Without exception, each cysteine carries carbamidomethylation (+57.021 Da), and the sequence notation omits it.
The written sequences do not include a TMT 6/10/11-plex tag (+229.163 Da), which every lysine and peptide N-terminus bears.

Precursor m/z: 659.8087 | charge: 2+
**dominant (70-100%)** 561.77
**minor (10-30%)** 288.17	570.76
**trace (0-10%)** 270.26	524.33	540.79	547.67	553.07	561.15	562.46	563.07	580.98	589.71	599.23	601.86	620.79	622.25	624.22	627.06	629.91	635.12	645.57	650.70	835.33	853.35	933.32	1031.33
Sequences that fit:
- S[Phospho]RS[Phospho]PVDLR (prob. 0.90)
Modifications: phosphorylation on S1 and phosphorylation on S3; Elemental formula: C46[13C]4H90N15[15N]O21P2; Theoretical neutral mass: 1317.6046 Da; Precursor error: -1.3 ppm; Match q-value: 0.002; Taxon: Homo sapiens; Residues whose order the peaks leave open: S1-R2, P4-D6, L7-R8
Ions assigned:
288.17	y2
553.07	b2
599.23	y5
622.25	b3-H3PO4
650.70	p-H2O²⁺
933.32	b6-H3PO4
1031.33	b6

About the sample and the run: The sample was taken from Homo sapiens. Nuclear/cytosolic fractionation; LysC/trypsin digestion, TMT labelling and pooling, Fe-NTA phosphopeptide enrichment, high-pH reversed-phase fractionation (6 fractions); nanoLC on Accucore150 C18, Orbitrap Fusion Lumos, SPS-MS3 TMT. Sample details: strain: HEK293T; material: cells; extract: phosphopeptide enrichment (Fe-NTA); fraction: 1. Digestion was done with trypsin. Instrument: Orbitrap Fusion Lumos (fragmentation by CID). Fragments were measured at unit resolution, so match them within 0.5 m/z.